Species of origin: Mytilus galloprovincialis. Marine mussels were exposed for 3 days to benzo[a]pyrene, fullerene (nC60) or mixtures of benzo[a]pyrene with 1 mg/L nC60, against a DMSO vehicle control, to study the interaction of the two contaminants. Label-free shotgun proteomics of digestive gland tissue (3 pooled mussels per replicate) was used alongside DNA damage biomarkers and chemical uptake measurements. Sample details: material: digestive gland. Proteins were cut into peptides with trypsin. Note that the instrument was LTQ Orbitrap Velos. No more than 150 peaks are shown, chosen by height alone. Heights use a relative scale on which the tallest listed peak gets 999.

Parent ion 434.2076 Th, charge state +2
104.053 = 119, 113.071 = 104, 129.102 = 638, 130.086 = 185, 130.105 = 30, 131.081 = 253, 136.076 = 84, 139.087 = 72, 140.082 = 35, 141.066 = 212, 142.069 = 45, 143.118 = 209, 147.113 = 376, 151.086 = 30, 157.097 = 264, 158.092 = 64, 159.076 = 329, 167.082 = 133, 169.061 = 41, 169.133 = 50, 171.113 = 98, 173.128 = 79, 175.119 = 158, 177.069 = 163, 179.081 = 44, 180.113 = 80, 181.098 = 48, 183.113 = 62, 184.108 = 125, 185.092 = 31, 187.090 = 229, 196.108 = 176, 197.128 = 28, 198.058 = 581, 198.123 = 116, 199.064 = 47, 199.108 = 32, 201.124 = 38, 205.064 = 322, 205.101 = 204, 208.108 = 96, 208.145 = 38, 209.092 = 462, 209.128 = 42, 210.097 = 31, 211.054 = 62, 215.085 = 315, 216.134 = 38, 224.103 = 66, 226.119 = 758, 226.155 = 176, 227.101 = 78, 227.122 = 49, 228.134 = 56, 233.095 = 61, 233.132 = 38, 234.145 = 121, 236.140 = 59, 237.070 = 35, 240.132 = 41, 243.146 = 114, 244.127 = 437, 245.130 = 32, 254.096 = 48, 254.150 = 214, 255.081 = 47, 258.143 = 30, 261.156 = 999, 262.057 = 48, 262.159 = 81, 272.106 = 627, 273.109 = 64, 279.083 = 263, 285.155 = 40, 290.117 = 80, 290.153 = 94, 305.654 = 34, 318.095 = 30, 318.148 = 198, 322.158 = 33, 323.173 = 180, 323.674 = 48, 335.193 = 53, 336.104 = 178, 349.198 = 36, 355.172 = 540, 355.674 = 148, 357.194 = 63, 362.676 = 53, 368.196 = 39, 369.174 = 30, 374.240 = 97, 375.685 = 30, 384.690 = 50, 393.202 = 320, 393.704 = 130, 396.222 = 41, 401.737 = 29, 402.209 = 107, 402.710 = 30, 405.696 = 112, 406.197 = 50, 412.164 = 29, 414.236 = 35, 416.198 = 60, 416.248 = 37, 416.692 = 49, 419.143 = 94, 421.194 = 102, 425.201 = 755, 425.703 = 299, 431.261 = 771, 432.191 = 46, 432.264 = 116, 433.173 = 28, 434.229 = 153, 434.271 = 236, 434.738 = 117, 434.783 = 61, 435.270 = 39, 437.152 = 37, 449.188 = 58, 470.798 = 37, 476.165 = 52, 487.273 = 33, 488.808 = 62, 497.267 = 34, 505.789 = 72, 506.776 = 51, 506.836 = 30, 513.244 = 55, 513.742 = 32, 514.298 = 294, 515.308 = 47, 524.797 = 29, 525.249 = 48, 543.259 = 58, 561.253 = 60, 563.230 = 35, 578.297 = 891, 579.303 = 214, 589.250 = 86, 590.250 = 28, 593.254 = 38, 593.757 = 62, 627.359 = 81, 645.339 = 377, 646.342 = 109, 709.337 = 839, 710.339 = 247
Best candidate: GTMM(ox)GINK
Chance of being right: 0.99
Modifications: oxidation on M4
Theoretical neutral mass: 866.3990 Da
Error: +1.9 ppm
Explained intensity: 63%
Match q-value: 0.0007
Protein: Copper acquisition factor BIM1-like domain-containing protein (MGAL_10B035181, A0A8B6CQJ1)
Location: 29-36
Measured neutral mass: 866.401 Da
Residues whose order the peaks leave open: none
Peaks accounted for: {"261.156": "y2", "578.297": "y5", "709.337": "y6", "431.261": "y4", "425.201": "prec-H2O++", "129.102": "y1-H2O", "272.106": "b3-H2O", "355.172": "y6++", "244.127": "y2-NH3", "645.339": "y6-CH4SO", "147.113": "y1", "159.076": "b2", "205.064": "M(ox)G internal", "215.085": "TM-H2O internal", "425.703": "prec-H2O++ isotope", "514.298": "y5-CH4SO", "279.083": "MM(ox) internal", "131.081": "a2", "710.339": "y6 isotope", "579.303": "y5 isotope", "141.066": "b2-H2O", "143.118": "GI-CO internal", "205.101": "TM-CO internal", "318.148": "M(ox)GI internal", "130.086": "y1-NH3", "323.173": "y6-CH4SO++", "336.104": "MM(ox)G internal", "177.069": "M(ox)G-CO internal", "355.674": "y6++ isotope", "104.053": "M immonium", "432.264": "y4 isotope", "243.146": "y2-H2O", "405.696": "y7++", "646.342": "y6-CH4SO isotope", "402.209": "prec-CH4SO++", "171.113": "GI internal", "374.240": "y3", "419.143": "b4-H2O", "589.250": "b6-H2O", "262.159": "y2 isotope", "290.117": "b3", "273.109": "b3-H2O isotope", "233.095": "TM internal", "543.259": "b6-CH4SO", "449.188": "MM(ox)GI internal", "228.134": "IN internal", "476.165": "b5-H2O", "406.197": "y7++ isotope", "323.674": "y6-CH4SO++ isotope", "432.191": "M(ox)GIN internal", "142.069": "b2-H2O isotope", "285.155": "GIN internal", "216.134": "y4++", "437.152": "b4", "414.236": "y4-NH3", "245.130": "y2-NH3 isotope", "402.710": "prec-CH4SO++ isotope", "130.105": "y1-H2O isotope", "590.250": "b6-H2O isotope"}